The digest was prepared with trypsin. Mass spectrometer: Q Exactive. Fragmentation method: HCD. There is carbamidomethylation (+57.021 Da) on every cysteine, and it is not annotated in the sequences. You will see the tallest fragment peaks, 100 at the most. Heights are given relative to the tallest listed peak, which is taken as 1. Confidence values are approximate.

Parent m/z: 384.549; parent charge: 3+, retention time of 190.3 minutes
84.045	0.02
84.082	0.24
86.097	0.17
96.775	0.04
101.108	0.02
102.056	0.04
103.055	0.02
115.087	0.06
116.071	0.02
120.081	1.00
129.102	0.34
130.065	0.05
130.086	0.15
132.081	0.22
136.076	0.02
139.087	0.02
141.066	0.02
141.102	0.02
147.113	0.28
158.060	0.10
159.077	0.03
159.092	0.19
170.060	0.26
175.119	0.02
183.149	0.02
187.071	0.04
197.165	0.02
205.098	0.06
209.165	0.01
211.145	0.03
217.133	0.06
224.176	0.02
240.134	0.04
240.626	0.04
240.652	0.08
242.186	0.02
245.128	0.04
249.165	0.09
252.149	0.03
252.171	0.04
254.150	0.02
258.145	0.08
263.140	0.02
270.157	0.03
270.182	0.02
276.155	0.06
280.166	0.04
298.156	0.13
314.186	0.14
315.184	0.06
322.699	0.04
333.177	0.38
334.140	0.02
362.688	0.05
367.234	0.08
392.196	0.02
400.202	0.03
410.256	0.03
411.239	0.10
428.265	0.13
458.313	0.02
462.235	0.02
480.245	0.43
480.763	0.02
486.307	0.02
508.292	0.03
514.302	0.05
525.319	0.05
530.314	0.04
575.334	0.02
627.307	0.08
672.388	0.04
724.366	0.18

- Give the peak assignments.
  84.045 [imm. E-H2O] | 84.082 [imm. K-NH3] | 86.097 [imm. L/I] | 101.108 [imm. K] | 102.056 [imm. E] | 120.081 [imm. F] | 129.102 [y1-H2O] | 130.086 [y1-NH3] | 147.113 [y1] | 159.077 [internal GE-CO] | 159.092 [imm. W] | 183.149 [internal LP-CO] | 187.071 [internal GE] | 205.098 [internal FG] | 211.145 [internal LP] | 217.133 [internal PF-CO] | 240.626 [y4++] | 242.186 [internal KL] | 245.128 [internal PF] | 258.145 [y2-H2O] | 276.155 [y2] | 298.156 [b2-NH3] | 315.184 [b2] | 333.177 [y3] | 334.140 [internal FGE] | 362.688 [y6++] | 392.196 [internal PFF] | 410.256 [b3-H2O] | 411.239 [b3-NH3] | 428.265 [b3] | 462.235 [y4-H2O] | 480.245 [y4] | 486.307 [internal KLPF] | 508.292 [b4-NH3] | 525.319 [b4] | 627.307 [y5] | 672.388 [b5] | 724.366 [y6]

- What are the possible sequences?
  WKLPFFGEK
ID confidence: very high

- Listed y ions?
  y1, y2, y3, y4, y5 and y6.